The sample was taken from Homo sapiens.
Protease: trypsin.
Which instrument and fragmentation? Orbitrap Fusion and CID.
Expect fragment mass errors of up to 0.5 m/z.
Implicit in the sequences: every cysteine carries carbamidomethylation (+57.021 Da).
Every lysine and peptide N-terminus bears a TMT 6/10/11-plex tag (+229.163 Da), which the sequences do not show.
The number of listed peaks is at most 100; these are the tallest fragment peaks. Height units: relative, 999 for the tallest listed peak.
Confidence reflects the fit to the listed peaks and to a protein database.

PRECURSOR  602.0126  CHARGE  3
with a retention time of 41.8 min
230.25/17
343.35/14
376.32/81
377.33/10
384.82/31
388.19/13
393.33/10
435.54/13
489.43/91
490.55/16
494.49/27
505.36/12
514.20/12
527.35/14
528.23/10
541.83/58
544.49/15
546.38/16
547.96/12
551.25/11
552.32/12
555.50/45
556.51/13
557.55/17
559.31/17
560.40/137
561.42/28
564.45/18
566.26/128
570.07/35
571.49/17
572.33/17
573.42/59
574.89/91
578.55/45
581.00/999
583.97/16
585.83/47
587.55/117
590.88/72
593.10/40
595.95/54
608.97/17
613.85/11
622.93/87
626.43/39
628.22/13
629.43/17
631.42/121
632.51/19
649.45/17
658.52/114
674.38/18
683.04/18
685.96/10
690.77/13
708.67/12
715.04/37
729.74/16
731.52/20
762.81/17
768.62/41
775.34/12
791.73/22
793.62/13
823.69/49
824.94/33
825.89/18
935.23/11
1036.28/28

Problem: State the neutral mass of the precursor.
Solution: Applying (m/z − 1.00728) × 3 yields 1803.016 Da.

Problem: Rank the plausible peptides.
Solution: IIAM[+15.9949]TCTHAALK (prob. 99%)

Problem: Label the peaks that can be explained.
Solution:
ion	m/z
y1	376.32
y2	489.43
y3	560.40
y4	631.42
y5	768.62
y5(2+)	384.82
y8(2+)	566.26
b8(2+)	587.55
b9(2+)	622.93
b10(2+)	658.52
b11(2+)	715.04
y1 iso1	377.33
y2 iso1	490.55
y3 iso1	561.42
y4 iso1	632.51

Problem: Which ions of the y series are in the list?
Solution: y1, y2, y3, y4, y5 and y8.

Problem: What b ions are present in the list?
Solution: b8, b9, b10 and b11.

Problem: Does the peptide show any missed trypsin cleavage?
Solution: Missed sites: 0.

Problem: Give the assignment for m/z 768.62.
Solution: m/z 768.62 is identified as y5, representing the last 5 residues (HAALK), charge 1+.